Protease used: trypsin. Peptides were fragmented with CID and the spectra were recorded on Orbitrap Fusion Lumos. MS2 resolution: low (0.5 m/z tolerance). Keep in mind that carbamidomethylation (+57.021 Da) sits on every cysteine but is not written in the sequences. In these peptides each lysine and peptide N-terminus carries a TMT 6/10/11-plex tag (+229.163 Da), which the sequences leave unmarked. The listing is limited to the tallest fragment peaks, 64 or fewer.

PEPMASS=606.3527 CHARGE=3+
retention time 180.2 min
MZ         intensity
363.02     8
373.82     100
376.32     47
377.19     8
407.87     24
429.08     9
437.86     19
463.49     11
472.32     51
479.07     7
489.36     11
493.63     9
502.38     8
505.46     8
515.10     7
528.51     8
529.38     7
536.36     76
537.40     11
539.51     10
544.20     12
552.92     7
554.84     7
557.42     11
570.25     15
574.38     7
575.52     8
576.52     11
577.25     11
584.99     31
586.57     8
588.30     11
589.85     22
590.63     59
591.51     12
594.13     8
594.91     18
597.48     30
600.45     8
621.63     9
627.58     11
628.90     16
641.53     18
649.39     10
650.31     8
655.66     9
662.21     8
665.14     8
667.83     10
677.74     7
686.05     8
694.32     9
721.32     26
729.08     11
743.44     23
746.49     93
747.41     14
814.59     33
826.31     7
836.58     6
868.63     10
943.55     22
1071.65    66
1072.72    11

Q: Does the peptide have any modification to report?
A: The answer is no.

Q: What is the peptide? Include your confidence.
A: WLTLAEQPICK
Posterior probability: 99%
Other possibilities: -

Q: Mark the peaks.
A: y1 (376.32) | y2 (536.36) | y3 (649.39) | y4 (746.49) | y4²⁺ (373.82) | y5²⁺ (437.86) | y6²⁺ (502.38) | b4 (743.44) | b5 (814.59) | b5²⁺ (407.87) | b6 (943.55) | b6²⁺ (472.32) | b7 (1071.65) | b8²⁺ (584.99) | b9²⁺ (641.53) | b6-H2O²⁺ (463.49) | prec-H2O³⁺ (600.45) | y1 M+1 (377.19) | y2 M+1 (537.40) | y4 M+1 (747.41) | b7 M+1 (1072.72)

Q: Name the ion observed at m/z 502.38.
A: The peak at m/z 502.38 is assigned to y6²⁺, which represents the last 6 residues (EQPICK), charge 2+.

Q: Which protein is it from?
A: Transportin-1 (TNPO1, Q92973), residues 288 to 298; the same sequence is also encoded elsewhere (other genes: 1).

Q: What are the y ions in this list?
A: y1, y2, y3, y4, y5 and y6.

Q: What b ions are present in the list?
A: b4, b5, b6, b7, b8 and b9.